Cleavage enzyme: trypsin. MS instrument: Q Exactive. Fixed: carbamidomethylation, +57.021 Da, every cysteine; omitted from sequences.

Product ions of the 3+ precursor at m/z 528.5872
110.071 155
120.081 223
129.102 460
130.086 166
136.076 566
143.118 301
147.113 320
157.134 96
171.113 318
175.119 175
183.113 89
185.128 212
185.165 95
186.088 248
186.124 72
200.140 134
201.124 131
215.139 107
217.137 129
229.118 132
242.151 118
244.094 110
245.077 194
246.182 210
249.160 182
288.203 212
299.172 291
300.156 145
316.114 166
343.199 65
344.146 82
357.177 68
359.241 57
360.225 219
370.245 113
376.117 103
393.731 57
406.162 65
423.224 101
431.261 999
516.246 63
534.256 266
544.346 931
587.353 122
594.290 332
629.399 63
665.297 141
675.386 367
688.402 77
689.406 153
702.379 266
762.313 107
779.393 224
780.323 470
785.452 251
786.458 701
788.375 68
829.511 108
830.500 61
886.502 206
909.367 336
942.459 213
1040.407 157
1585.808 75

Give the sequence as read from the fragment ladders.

The 3+ precursor at m/z 528.5872 corresponds to a neutral mass of 1582.740 Da.

The y-ion series, read from the C-terminus, with a start of 19.018 (water plus a proton):
y1 147.113: +128.095 = K
y2 246.182: +99.069 = V
y3 360.225: +114.043 = N
y4 431.261: +71.036 = A
y5 544.346: +113.085 = L/I
y6 675.386: +131.040 = M
Last y ion to MH+: 908.36 = unidentified residues

The b series is read from the N-terminus and starts from a proton (1.007):
b? 534.256: +533.249 = unidentified residues
b? 665.297: +131.041 = M
b? 780.323: +115.026 = D
b? 909.367: +129.044 = E
b? 1040.407: +131.040 = M

From these steps alone: (533.249 Da)MDEMLANVK. Read L as L or I.

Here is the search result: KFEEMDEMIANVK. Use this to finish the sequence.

KFEE weighs 533.249, for the gap of 533.249.
Its calculated mass is 1582.737 Da, and the precursor gives 1582.740.

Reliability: 0.99
Explained peaks: F immonium at 120.08, y1-18 at 129.10, y1-17 at 130.09, y1 at 147.11, y2 at 246.18, IAN internal at 299.17, y3-17 at 343.20, y3 at 360.23, EMD internal at 376.12, FEE internal at 406.16, y4 at 431.26, b4-18 at 516.25, b4 at 534.26, y5 at 544.35, b5 at 665.30, y6 at 675.39, b6-18 at 762.31, b6 at 780.32, b7 at 909.37, b8 at 1040.41
Apparently also in the isolation window: GIVPTVEALR/2 at m/z 527.82, with b2 at 171.11, y1 at 175.12, y2 at 288.20, y3 at 359.24, y5 at 587.35, y6 at 688.40, y7 at 785.45